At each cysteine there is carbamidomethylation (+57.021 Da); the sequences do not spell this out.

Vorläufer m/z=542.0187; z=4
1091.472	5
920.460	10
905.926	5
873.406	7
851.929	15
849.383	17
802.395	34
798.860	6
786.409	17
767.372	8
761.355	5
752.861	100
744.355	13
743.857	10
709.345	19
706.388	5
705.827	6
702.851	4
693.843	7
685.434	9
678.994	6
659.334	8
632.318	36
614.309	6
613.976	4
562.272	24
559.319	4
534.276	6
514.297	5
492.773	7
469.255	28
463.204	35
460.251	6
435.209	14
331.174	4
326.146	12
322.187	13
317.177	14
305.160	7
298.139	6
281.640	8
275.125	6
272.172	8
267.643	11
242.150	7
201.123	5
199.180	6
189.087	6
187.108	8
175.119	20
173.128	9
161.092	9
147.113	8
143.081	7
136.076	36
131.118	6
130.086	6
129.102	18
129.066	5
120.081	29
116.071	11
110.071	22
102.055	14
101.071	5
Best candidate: STHHVVSGLRENSEYFFR, 99%
Mods: none | Chemical formula: C96H141N29O29 | Explained intensity: 72% | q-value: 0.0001 | Observed mass: 2164.046 Da
Ion assignments:
175.119 y1
322.187 y2
469.255 y3
632.318 y4
761.355 y5
1091.472 y8
709.345 y11 2+
752.861 y12 2+
802.395 y13 2+
851.929 y14 2+
920.460 y15 2+
613.976 y15 3+
189.087 b2
326.146 b3
463.204 b4
562.272 b5
281.640 b5 2+
331.174 b6 2+
659.334 b12 2+
702.851 b13 2+
767.372 b14 2+
305.160 y2-NH3
614.309 y4-H2O
743.857 y12-H2O 2+
744.355 y12-NH3 2+
693.843 b13-H2O 2+
161.092 a2
435.209 a4
534.276 a5
187.108 internal VS
275.125 internal HH
102.055 E immonium
110.071 H immonium
120.081 F immonium
136.076 Y immonium

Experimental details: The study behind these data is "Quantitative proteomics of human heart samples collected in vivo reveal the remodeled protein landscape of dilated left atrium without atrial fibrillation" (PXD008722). Sample species: Homo sapiens. Enzymatic digestion was performed using trypsin. The fragmentation method was HCD, and the measurements were made on Q Exactive.